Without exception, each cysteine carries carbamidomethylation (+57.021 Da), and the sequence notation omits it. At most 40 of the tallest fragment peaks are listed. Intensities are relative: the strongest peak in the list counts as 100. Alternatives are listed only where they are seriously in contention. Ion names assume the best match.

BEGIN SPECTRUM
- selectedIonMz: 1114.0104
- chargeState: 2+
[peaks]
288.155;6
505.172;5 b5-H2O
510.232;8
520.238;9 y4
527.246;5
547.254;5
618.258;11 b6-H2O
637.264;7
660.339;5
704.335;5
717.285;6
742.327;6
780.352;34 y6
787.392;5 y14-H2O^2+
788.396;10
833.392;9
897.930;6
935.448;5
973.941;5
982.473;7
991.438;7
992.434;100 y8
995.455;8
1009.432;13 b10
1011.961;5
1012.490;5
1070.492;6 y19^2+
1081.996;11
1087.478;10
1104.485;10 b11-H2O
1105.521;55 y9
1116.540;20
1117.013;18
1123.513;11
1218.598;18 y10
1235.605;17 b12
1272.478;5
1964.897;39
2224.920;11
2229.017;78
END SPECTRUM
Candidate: STSSCISTNALLPDPYESER - probable
Modified residues: only the fixed ones
Chemical formula: C92H147N25O37S
Calculated monoisotopic mass: 2226.0110 Da
Explained intensity: 47%
Bond coverage: 6 of 19
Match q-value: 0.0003
Protein: Histone-lysine N-methyltransferase SETD7 (SETD7, Q8WTS6)
Species: Homo sapiens
Stretches of unproven order: T2-A10, P13-D14, P15-Y16, E17-R20

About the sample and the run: Derived from Homo sapiens. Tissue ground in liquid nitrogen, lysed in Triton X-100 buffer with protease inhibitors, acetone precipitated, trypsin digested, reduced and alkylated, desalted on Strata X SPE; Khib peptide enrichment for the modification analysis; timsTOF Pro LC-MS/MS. Protease: trypsin. Recorded on timsTOF Pro. Multiply charged fragments may be listed at their singly charged m/z, since the data were charge-deconvoluted.